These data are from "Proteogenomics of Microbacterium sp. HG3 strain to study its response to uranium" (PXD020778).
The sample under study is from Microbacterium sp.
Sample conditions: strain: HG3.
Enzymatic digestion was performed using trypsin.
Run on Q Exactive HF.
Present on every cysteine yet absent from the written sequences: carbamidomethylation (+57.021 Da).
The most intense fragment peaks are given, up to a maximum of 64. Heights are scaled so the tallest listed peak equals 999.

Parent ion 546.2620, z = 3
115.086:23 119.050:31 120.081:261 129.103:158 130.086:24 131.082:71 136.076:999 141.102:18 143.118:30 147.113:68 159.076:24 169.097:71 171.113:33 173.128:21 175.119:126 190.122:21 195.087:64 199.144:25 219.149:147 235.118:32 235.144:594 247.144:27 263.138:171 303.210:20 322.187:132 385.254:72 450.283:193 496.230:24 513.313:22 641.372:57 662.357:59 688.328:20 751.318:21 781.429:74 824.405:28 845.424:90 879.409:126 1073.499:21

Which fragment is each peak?
147.113 = y1 +K, 303.210 = y2 +R, 450.283 = y3 +F, 662.357 = y5 +PD, 879.409 = y7 +GC, 1073.499 = y9 +GH, 263.138 = b2 +YV, 129.103 = y1-H2O, 130.086 = y1-NH3, 235.144 = a2, 143.118 = internal-VA-CO, 171.113 = internal-VA, 195.087 = internal-GH, 199.144 = internal-VV, 120.081 = imm. F, 136.076 = imm. Y

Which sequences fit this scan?
YVVAMGHGCPDFRK
Match confidence: 0.99

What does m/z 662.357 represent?
The ion y5 gives the peak at m/z 662.357; it corresponds to the last 5 residues (PDFRK), charge 1+.

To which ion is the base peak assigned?
The m/z 136.076 peak is imm. Y, meaning the immonium ion of tyrosine.